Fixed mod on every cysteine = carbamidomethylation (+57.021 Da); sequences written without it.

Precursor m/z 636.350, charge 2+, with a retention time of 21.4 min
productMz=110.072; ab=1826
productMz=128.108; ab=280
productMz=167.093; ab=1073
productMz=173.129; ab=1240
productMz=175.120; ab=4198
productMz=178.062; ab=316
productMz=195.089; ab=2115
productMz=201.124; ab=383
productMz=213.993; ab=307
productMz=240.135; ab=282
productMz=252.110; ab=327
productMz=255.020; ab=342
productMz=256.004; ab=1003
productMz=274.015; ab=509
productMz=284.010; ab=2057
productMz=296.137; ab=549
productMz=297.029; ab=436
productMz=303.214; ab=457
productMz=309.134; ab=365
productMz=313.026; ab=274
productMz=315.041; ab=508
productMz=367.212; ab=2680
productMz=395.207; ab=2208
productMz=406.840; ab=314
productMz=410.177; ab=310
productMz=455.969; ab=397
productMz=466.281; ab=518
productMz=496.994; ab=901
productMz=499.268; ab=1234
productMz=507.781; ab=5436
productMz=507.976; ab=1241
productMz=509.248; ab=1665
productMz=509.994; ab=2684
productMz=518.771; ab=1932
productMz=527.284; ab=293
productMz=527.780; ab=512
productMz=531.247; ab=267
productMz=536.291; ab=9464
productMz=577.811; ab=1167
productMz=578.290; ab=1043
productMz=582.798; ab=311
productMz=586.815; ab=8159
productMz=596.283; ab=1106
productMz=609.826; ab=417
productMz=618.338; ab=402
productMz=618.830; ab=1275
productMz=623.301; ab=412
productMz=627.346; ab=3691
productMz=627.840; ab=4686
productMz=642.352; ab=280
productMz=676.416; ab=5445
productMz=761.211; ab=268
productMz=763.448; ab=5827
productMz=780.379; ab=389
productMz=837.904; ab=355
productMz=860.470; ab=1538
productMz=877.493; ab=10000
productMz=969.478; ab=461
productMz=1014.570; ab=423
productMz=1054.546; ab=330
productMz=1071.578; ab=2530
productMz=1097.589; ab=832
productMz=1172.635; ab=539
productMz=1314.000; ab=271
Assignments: y1 at 175.120, y2 at 303.214, y3 at 466.281, y5 at 676.416, y6 at 763.448, y7 at 877.493, y8^2 at 507.781, y9 at 1071.578, y9^2 at 536.291, y10 at 1172.635, y10^2 at 586.815, b2 at 201.124, b4 at 395.207, b5 at 509.248, b6 at 596.283, b9 at 969.478, b10 at 1097.589, y7-NH3 at 860.470, y8-NH3^2 at 499.268, y9-NH3 at 1054.546, y9-H2O^2 at 527.284, y9-NH3^2 at 527.780, y10-H2O^2 at 577.811, b3-H2O at 240.135, a2 at 173.129, a4 at 367.212, prec-H2O^2 at 627.346, prec-NH3^2 at 627.840, internal GH-CO at 167.093, internal GH at 195.089, internal HN at 252.110, internal TGH at 296.137, internal GHN at 309.134, internal TGHN at 410.177, imm(H) at 110.072
Candidate peptides:
1. VTGHNSPLYKR, near certain, 99%
PTMs: none | Elemental formula: C56H90N18O16 | Calculated monoisotopic mass: 1270.6782 Da | Share of listed intensity explained: 81% | Bonds covered: 9 of 10 | Protein: Chitotriosidase-1 (CHIT1, Q13231) | Protein's organism: Homo sapiens | Order not shown by the fragments: P7-L8

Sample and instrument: The sample material stems from Homo sapiens. Protein digestion was performed with trypsin. Fragmentation type: HCD.